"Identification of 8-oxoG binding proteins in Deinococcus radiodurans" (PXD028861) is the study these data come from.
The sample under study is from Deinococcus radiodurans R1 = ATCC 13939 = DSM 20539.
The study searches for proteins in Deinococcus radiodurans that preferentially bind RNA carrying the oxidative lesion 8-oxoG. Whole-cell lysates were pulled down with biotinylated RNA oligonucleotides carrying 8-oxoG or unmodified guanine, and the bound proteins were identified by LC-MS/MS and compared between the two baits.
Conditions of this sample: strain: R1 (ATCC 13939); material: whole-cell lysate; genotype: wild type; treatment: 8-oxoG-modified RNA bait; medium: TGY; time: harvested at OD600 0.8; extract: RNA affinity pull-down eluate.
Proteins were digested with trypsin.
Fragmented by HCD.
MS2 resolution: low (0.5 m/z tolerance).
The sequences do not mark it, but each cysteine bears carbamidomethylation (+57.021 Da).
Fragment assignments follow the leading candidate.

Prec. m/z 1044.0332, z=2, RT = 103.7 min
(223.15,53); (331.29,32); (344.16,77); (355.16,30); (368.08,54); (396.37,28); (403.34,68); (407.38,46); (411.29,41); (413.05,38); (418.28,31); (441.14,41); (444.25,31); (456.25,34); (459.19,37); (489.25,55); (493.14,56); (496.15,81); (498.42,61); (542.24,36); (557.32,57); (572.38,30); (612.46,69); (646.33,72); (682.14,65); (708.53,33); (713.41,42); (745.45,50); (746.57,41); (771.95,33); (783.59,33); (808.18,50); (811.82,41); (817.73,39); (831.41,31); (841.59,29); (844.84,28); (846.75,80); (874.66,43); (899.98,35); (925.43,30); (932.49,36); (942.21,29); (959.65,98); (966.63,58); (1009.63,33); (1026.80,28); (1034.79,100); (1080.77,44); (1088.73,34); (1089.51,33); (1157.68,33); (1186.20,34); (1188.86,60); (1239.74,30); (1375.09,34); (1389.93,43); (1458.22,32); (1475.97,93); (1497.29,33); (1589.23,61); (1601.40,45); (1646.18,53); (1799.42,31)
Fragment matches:
403.34 → y(3)
646.33 → y(5)
745.45 → y(6)
846.75 → y(7)
959.65 → y(8)
1188.86 → y(10)
1375.09 → y(12)
1475.97 → y(13)
1589.23 → y(14)
1646.18 → y(15)
612.46 → b(7)
713.41 → b(8)
Potential peptides:
1) GVLDGGLTDATQLTVQDLDR (confident, 99%)
Modified residues: none; Molecular formula: C87H147N25O34; Calculated monoisotopic mass: 2086.0542 Da; Precursor mass error: -1.1 ppm; Cleavages seen: 10 of 19; Protein match: DNA helicase, SNF2/RAD54 family (DR_1259, Q9RUX1); Location: 565-584; Species: Deinococcus radiodurans; Measured neutral mass: 2086.052 Da; Order not shown by the fragments: G1-G5, D9-A10, T11-Q12, Q16-D17, L18-R20